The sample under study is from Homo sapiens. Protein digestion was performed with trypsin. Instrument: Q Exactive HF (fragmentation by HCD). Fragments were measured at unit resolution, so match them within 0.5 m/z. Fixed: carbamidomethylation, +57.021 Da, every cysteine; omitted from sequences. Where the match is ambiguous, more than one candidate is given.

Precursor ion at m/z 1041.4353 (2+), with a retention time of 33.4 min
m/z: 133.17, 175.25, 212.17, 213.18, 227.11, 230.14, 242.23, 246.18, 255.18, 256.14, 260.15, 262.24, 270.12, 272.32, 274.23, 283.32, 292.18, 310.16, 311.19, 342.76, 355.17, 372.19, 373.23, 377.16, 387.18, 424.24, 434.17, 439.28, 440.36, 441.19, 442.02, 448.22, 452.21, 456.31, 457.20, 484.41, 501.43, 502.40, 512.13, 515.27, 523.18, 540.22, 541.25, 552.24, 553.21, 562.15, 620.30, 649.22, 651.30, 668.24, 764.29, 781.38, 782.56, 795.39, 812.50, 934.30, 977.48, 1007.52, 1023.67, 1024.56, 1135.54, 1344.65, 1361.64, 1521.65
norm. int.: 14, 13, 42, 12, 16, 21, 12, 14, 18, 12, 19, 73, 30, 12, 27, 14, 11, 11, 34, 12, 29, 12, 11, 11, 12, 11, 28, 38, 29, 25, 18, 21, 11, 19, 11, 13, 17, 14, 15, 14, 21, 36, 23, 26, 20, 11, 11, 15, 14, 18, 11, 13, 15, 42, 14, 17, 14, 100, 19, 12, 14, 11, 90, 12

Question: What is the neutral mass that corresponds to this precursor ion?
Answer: 2080.856 Da, the result of (m/z minus 1.00728) times 2.

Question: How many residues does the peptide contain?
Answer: Residues: 18.

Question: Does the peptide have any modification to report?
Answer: The answer is no.

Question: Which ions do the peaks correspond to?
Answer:
- 175.25: y1 +R
- 262.24: y2 +S
- 377.16: y3 +D
- 649.22: y6 +SNA
- 1007.52: y9 +PTC
- 1135.54: y10 +Q
- 1361.64: y12 +PE
- 1521.65: y13 +C
- 270.12: b3-H2O
- 260.15: a3
- 448.22: y4 or b4

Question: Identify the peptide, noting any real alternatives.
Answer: STVCLCPEQPTCSNADSR [99%]

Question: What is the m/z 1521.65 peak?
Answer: You are looking at y13 at m/z 1521.65, which corresponds to the last 13 residues (CPEQPTCSNADSR), charge 1+.

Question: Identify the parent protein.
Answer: UPF0488 protein C8orf33 (C8orf33, Q9H7E9), residues 39 to 56.